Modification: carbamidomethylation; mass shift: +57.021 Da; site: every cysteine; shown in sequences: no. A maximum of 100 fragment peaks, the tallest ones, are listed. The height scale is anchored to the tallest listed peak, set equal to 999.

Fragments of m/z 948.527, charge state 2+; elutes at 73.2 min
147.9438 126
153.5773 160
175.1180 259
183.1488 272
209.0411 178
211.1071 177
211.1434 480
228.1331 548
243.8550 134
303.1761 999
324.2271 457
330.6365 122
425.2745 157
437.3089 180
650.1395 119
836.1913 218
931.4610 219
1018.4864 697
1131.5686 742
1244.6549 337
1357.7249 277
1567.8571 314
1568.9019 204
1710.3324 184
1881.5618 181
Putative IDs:
  VQTPILILSAQSQVDQR (0.99)
Mods: none
Molecular formula: C82H142N24O27
Calculated mass: 1895.0476 Da
Cleavages seen: 8 of 16
Protein match: DNA-binding response regulator in two-component regulatory system with CusS (cusR, A0A0K2G6T7)
Location: 71-87
Species: Nitrospira moscoviensis
Neutral mass: 1895.039 Da
Order taken from the database: V1-Q2, T3-I5, A10-D15
Peak identities:
- 303.1761: y2
- 1131.5686: y10
- 1018.4864: y9
- 228.1331: b2
- 211.1434: PI internal
- 324.2271: PIL internal
- 1244.6549: y11
- 1357.7249: y12
- 183.1488: PI-CO internal
- 175.1180: y1
- 931.4610: y8
- 437.3089: PILI internal
- 211.1071: b2-NH3
- 425.2745: TPIL internal

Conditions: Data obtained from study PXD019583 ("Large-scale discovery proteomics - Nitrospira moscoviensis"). The sample was prepared from Nitrospira moscoviensis. Sample details: run type: fraction series; strain: M-1; genome: NZ_CP011801.1; material: cells; medium: NOB mineral salts medium with nitrite; setting: membrane bioreactor, steady state; extract: soluble protein fraction, high pH reversed-phase fractionated; fraction: high pH fraction 7. Proteolysis was carried out with trypsin. Spectrometer: Q Exactive.